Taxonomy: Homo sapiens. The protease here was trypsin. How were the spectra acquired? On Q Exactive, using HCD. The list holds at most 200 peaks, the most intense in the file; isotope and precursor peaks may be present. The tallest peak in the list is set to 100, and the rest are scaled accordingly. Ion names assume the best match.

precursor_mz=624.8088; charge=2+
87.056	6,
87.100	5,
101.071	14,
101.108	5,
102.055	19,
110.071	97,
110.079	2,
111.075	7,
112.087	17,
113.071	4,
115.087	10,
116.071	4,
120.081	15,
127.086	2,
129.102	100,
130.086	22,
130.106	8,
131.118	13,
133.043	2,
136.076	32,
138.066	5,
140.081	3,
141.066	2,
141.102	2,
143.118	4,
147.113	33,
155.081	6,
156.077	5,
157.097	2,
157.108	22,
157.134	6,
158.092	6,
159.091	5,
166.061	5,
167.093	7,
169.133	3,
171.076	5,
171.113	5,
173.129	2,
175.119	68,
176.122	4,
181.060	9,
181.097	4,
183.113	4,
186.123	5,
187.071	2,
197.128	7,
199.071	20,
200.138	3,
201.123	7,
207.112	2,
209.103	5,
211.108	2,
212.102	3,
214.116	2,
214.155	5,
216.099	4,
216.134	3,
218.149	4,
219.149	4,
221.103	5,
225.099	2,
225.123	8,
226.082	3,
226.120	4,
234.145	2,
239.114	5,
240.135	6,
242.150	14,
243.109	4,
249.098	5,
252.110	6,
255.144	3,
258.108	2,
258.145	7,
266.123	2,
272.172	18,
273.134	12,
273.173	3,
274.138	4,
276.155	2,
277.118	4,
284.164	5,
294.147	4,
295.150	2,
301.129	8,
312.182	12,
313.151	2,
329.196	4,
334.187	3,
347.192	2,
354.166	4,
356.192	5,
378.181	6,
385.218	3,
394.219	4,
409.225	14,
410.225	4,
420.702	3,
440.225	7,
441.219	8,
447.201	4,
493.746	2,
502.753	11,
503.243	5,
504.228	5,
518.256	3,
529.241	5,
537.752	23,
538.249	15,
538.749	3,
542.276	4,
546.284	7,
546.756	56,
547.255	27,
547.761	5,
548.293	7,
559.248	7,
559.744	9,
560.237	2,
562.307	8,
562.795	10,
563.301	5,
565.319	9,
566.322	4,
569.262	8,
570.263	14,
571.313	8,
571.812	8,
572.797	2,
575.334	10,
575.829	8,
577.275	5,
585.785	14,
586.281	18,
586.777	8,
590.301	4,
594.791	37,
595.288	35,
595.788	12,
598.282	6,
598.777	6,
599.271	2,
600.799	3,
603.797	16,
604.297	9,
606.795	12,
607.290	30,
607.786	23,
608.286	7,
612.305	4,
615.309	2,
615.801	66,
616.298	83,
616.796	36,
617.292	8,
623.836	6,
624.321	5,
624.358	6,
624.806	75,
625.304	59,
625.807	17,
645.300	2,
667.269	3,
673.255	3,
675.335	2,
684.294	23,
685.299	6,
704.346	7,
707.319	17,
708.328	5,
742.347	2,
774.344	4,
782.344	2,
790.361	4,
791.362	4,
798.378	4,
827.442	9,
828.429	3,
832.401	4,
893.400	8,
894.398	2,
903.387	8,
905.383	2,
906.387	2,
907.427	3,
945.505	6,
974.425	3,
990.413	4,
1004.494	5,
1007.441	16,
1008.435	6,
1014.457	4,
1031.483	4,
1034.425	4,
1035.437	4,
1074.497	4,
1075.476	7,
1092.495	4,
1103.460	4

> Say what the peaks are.
- y1, 175.119
- y4, 565.319
- y9^2, 546.756
- b4, 440.225
- b5, 569.262
- b6, 684.294
- b7^2, 420.702
- b9, 1074.497
- b9^2, 537.752
- y1-H2O, 157.108
- y1-NH3, 158.092
- y4-NH3, 548.293
- y9-NH3, 1075.476
- b6-NH3, 667.269
- b9-NH3^2, 529.241
- parent-H2O^2, 615.801
- parent-NH3^2, 616.298
- parent^2, 624.806
- internal-PEEDRF, 774.344
- E immonium, 102.055
- R-NH3 immonium, 112.087
- F immonium, 120.081
- y1 iso1, 176.122
- b9^2 iso1, 538.249
- b9^2 iso2, 538.749
- y9^2 iso1, 547.255
- y9^2 iso2, 547.761
- y4 iso1, 566.322
- parent-NH3^2 iso1, 616.796
- parent-NH3^2 iso2, 617.292
- parent^2 iso1, 625.304
- parent^2 iso2, 625.807
- b6 iso1, 685.299

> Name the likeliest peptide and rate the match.
#1 RGPEEDRFSR	99%